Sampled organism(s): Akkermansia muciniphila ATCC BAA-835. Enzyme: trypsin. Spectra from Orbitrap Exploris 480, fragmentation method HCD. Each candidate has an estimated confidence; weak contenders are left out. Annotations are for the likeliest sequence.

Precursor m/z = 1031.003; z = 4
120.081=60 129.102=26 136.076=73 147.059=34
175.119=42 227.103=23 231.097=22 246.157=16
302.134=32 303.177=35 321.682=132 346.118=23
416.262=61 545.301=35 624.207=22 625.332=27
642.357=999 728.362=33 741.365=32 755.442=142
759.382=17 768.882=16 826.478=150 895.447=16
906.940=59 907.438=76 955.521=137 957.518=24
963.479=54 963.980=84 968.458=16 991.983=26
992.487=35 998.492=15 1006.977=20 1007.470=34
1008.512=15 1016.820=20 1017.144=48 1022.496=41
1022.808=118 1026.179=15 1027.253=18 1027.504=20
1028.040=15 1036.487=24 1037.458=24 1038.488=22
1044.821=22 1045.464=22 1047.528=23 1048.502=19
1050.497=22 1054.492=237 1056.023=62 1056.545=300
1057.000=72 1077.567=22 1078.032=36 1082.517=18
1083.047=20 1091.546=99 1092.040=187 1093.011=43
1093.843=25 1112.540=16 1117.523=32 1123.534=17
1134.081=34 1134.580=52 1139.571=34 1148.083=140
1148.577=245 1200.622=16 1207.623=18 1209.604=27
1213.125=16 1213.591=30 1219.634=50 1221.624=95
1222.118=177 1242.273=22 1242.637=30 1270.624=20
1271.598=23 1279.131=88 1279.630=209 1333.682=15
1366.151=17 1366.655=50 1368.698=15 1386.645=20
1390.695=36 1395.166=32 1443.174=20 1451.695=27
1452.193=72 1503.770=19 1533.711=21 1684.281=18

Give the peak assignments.
175.119 -> y1 +R; 303.177 -> y2 +Q; 416.262 -> y3 +L; 545.301 -> y4 +E; 642.357 -> y5 +P; 321.682 -> y5(2+); 755.442 -> y6 +I; 826.478 -> y7 +A; 955.521 -> y8 +E; 1219.634 -> y10 +YT; 1333.682 -> y11 +N; 1390.695 -> y12 +G; 1279.630 -> y33(3+); 741.365 -> b6; 1054.492 -> b9 +PTD; 768.882 -> b13(2+); 906.940 -> b15(2+) +FE; 963.479 -> b16(2+) +L; 991.983 -> b17(2+) +G; 1056.023 -> b18(2+) +Q; 1091.546 -> b19(2+) +A; 1148.083 -> b20(2+) +L; 1221.624 -> b21(2+) +F; 1279.131 -> b22(2+) +D; 1366.151 -> b23(2+) +C(+71.04); 1451.695 -> b25(2+) +GN; 1022.496 -> b26(3+) +Y; 625.332 -> y5-NH3; 1036.487 -> b9-H2O; 1037.458 -> b9-NH3; 1082.517 -> b19-H2O(2+); 1139.571 -> b20-NH3(2+); 1270.624 -> b22-NH3(2+); 1443.174 -> b25-NH3(2+); 227.103 -> int PE; 231.097 -> int TE; 302.134 -> int TEA; 346.118 -> int C(+71.04)GN; 759.382 -> int PQTRFE; 120.081 -> F immonium; 136.076 -> Y immonium; 907.438 -> b15(2+) 13C; 963.980 -> b16(2+) 13C; 992.487 -> b17(2+) 13C; 1092.040 -> b19(2+) 13C; 1148.577 -> b20(2+) 13C; 1222.118 -> b21(2+) 13C; 1366.655 -> b23(2+) 13C; 1452.193 -> b25(2+) 13C

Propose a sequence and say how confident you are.
* QRVENNPTDPQTRFELGQALFDC(+71.04)GNYTEAIPELQR | highly likely, 90%

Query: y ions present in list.
y1, y2, y3, y4, y5, y6, y7, y8, y10, y11, y12 and y33.

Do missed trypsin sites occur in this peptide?
Yes; the enzyme missed 2, after R2 and R13.

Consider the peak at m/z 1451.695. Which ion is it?
That peak, m/z 1451.695, is b25(2+): the first 25 residues (QRVENNPTDPQTRFELGQALFDCGN), charge 2+.

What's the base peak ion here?
That's y5 at m/z 642.357, in other words the last 5 residues (PELQR), charge 1+.